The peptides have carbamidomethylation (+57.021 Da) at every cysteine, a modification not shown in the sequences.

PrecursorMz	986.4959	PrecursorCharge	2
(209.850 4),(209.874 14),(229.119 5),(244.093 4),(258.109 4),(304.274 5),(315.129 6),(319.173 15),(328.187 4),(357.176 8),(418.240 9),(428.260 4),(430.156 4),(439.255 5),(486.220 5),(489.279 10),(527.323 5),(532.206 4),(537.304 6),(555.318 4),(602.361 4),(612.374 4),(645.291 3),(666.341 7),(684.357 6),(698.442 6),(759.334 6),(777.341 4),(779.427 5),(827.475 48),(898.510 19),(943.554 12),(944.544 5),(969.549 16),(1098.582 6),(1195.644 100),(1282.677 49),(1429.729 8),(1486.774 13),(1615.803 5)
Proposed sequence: LDQEGFSPEAAPQLAVGSR
Confidence: 99%
Mods: none
Chemical formula: C85H134N24O30
Theoretical neutral mass: 1970.9698 Da
Precursor error: +3.8 ppm
Matched intensity: 77%
Bonds covered: 14 of 18
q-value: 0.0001
Observed mass: 1970.977 Da
Explained peaks:
y12: 1195.644
y13: 1282.677
y8: 827.475
y9: 898.510
y10: 969.549
y3: 319.173
y15: 1486.774
y5: 489.279
y4: 418.240
b3: 357.176
y14: 1429.729
y11: 1098.582
b7-H2O: 759.334
QEG internal: 315.129
b4: 486.220
y16: 1615.803
b2: 229.119
DQ internal: 244.093
y6: 602.361
QE internal: 258.109
b7: 777.341
DQEG internal: 430.156

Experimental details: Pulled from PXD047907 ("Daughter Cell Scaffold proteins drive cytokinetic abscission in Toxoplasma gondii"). The analysed material came from Toxoplasma gondii GT1. Sample details: material: tachyzoites. The protein sample was treated with trypsin for digestion. What were the spectra measured on? Q Exactive.